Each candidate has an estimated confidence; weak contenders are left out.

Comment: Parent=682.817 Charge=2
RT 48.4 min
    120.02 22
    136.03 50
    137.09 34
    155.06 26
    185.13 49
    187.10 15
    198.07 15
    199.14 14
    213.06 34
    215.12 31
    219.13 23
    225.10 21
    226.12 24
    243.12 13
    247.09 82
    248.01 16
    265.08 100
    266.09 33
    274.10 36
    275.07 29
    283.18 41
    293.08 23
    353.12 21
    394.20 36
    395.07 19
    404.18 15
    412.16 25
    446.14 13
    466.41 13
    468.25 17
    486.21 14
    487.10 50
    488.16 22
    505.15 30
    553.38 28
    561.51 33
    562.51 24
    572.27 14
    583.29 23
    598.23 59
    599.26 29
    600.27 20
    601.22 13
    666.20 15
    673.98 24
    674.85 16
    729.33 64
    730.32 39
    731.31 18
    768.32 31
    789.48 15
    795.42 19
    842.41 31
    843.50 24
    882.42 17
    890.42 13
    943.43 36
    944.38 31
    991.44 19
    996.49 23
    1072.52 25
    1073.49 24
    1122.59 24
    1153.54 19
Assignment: EYETLMWEQK[Label:13C(6)15N(2)] (confident, 99%)
PTMs: a heavy SILAC label on K10; Chemical formula: C55[13C]6H89N11[15N]2O20S; Calculated mass: 1363.6210 Da; Matched intensity: 37%; Cleavages seen: 8 of 9; Observed mass: 1363.619 Da
Labelled peaks:
    120.02 22 (n/a)
    136.03 50 (imm Y)
    137.09 34 (n/a)
    155.06 26 (y1)
    185.13 49 (n/a)
    187.10 15 (n/a)
    198.07 15 (n/a)
    199.14 14 (n/a)
    213.06 34 (n/a)
    215.12 31 (n/a)
    219.13 23 (n/a)
    225.10 21 (n/a)
    226.12 24 (n/a)
    243.12 13 (n/a)
    247.09 82 (n/a)
    248.01 16 (n/a)
    265.08 100 (a2)
    266.09 33 (n/a)
    274.10 36 (n/a)
    275.07 29 (n/a)
    283.18 41 (y2)
    293.08 23 (b2)
    353.12 21 (n/a)
    394.20 36 (a3)
    395.07 19 (n/a)
    404.18 15 (b3-H2O)
    412.16 25 (y3)
    446.14 13 (n/a)
    466.41 13 (n/a)
    468.25 17 (n/a)
    486.21 14 (n/a)
    487.10 50 (n/a)
    488.16 22 (n/a)
    505.15 30 (b4-H2O)
    553.38 28 (n/a)
    561.51 33 (n/a)
    562.51 24 (n/a)
    572.27 14 (n/a)
    583.29 23 (n/a)
    598.23 59 (y4)
    599.26 29 (y4 M+1)
    600.27 20 (n/a)
    601.22 13 (n/a)
    666.20 15 (n/a)
    673.98 24 (p-H2O 2+)
    674.85 16 (n/a)
    729.33 64 (y5)
    730.32 39 (y5 M+1)
    731.31 18 (n/a)
    768.32 31 (n/a)
    789.48 15 (n/a)
    795.42 19 (n/a)
    842.41 31 (y6)
    843.50 24 (n/a)
    882.42 17 (n/a)
    890.42 13 (n/a)
    943.43 36 (y7)
    944.38 31 (n/a)
    991.44 19 (n/a)
    996.49 23 (n/a)
    1072.52 25 (y8)
    1073.49 24 (n/a)
    1122.59 24 (n/a)
    1153.54 19 (n/a)

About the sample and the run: Organism of origin: Saccharomyces cerevisiae. Recorded for this sample: material: chromatin fraction. Cleaved with trypsin. Data were collected with HCD fragmentation on Orbitrap Fusion. Expect fragment mass errors of up to 0.5 m/z.